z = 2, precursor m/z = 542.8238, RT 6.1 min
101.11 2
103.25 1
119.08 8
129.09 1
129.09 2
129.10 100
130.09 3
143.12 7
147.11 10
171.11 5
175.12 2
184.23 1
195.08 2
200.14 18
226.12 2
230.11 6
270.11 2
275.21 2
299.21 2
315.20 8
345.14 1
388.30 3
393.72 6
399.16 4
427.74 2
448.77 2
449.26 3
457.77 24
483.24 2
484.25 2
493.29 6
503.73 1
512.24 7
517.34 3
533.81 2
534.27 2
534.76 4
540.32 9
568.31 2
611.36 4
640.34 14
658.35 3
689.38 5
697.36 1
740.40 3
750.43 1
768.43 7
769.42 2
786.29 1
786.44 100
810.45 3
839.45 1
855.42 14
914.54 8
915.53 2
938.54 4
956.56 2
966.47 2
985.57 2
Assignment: VAKPGDELKK (0.99)
Modified residues: none
Chemical formula: C48H85N13O15
Mass error: +3.9 ppm
Bond coverage: 8 of 9
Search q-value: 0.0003
Source protein: Membrane fusion protein biotin-lipoyl like domain-containing protein (C3Y92_05345, A0A4P6HI28)
Location: 109-118
Measured neutral mass: 1083.633 Da
Residues whose order the peaks leave open: G5-D6
Marked peaks: imm(K) 101.11, y1-H2O 129.10, y1-NH3 130.09, a2 143.12, y1 147.11, b2 171.11, internal-AK 200.14, internal-PGD 270.11, y2 275.21, b3 299.21, y3 388.30, y7(2+) 393.72, internal-PGDE 399.16, y8-H2O(2+) 448.77, y8-NH3(2+) 449.26, y8(2+) 457.77, y9(2+) 493.29, internal-PGDEL 512.24, y4 517.34, p-H2O(2+) 533.81, a6 540.32, b6 568.31, internal-PGDELK 640.34, y6 689.38, b7 697.36, y7-H2O 768.43, y7-NH3 769.42, y7 786.44, b8 810.45, y8 914.54, b9 938.54, y9 985.57

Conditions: The sample: material: cells; genotype: wild type; treatment: electron donor: ethanol; dose: 20 mM; medium: sulfate basal medium with cobalt and vitamin B12; time: mid-exponential phase. Proteolysis was carried out with trypsin. Acquisition details: instrument Orbitrap Exploris 480, fragmentation HCD.